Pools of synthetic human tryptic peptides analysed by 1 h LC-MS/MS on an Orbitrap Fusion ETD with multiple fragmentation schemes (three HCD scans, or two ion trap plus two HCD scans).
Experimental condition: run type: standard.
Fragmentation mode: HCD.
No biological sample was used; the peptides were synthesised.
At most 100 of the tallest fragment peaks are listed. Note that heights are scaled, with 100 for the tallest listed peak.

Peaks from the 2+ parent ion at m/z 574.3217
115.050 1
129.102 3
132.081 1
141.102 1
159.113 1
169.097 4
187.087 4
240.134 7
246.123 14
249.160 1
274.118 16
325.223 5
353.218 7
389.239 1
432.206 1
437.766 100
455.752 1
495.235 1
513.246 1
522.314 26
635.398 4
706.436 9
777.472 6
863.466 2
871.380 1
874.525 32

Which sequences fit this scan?
SWPAAIPHLR
Estimated confidence: 0.99
Not ruled out: none in contention

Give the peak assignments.
437.766 → y8++
874.525 → y8
522.314 → y4
274.118 → b2
246.123 → a2
706.436 → y6
353.218 → internal PAAI
240.134 → internal PAA
777.472 → y7
635.398 → y5
169.097 → internal PA
141.102 → internal PA-CO
513.246 → b5
389.239 → y7++
495.235 → b5-H2O

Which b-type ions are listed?
b2 and b5.